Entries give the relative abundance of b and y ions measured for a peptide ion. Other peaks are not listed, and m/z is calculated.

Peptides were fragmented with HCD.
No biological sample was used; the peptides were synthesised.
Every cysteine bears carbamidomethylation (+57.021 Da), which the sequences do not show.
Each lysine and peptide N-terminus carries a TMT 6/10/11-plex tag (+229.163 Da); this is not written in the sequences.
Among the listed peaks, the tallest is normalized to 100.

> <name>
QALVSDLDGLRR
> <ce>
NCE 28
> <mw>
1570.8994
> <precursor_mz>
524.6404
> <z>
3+
mass | height | Annotation
--- | --- | ---
251.166 | 100 | y4^2+
365.222 | 73 | y6^2+
843.477 | 19 | b6
542.350 | 14 | b3
1071.588 | 12 | b8
175.119 | 10 | y1
699.401 | 10 | b11^2+
429.266 | 6 | b2
641.418 | 6 | b4
308.680 | 3 | y5^2+
358.229 | 3 | b1
607.846 | 3 | y11^2+
616.353 | 3 | y5
422.735 | 2 | y7^2+
466.251 | 2 | y8^2+
515.786 | 1 | y9^2+
572.328 | 1 | y10^2+
728.450 | 1 | b5

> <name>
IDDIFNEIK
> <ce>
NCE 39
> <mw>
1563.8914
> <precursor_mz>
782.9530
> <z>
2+
mass | height | Annotation
--- | --- | ---
573.308 | 100 | b3
376.276 | 39 | y1
458.281 | 30 | b2
686.392 | 22 | b4
1076.546 | 22 | b7
489.360 | 21 | y2
947.504 | 18 | b6
343.254 | 15 | b1
833.461 | 14 | b5
879.514 | 14 | y5
732.445 | 12 | y4
992.598 | 10 | y6
618.402 | 9 | y3
1107.625 | 6 | y7
1222.652 | 6 | y8
1189.630 | 5 | b8

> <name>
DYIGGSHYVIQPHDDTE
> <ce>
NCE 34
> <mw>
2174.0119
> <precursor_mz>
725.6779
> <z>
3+
mass | height | Annotation
--- | --- | ---
480.243 | 100 | b7^2+
822.419 | 67 | b6
561.775 | 64 | b8^2+
611.309 | 48 | b9^2+
713.274 | 41 | y6
735.387 | 29 | b5
345.197 | 23 | b1
508.260 | 23 | b2
616.221 | 18 | y5
621.345 | 17 | b3
667.851 | 15 | b10^2+
678.366 | 11 | b4
731.880 | 10 | b11^2+
959.478 | 6 | b7
148.060 | 5 | y1
249.108 | 5 | y2
954.416 | 3 | y8
1053.485 | 3 | y9
1216.548 | 3 | y10
1122.542 | 2 | b8
841.332 | 1 | y7